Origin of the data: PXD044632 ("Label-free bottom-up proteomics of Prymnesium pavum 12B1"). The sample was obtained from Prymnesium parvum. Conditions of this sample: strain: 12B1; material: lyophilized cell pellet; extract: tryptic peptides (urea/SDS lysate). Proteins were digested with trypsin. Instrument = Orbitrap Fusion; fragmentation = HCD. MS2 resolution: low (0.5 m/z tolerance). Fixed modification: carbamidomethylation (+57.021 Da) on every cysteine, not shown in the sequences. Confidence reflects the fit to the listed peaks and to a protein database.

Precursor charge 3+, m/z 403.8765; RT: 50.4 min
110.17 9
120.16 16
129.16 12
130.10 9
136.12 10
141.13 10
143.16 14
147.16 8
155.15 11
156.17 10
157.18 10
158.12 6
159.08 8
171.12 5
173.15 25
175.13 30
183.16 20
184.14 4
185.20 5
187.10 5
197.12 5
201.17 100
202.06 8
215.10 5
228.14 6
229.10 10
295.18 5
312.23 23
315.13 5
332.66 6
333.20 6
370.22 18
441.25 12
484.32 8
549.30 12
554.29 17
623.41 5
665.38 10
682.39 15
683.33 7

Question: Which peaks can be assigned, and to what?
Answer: y1 +R = 175.13, y2 +H = 312.23, y3 +E = 441.25, y4 +L = 554.29, y5 +Q = 682.39, b2 +DL = 229.10, y2-17 = 295.18, y5-17 = 665.38, y5-18^2 = 332.66, a2 = 201.17, imm. H = 110.17, y5 13C = 683.33

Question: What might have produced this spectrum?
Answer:
#1 DLEAVQLEHR 99%

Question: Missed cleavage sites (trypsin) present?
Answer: No missed sites.

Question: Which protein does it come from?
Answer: PH domain-containing protein (AB1Y20_002775, A0AB34JCS0), residues 165 to 174.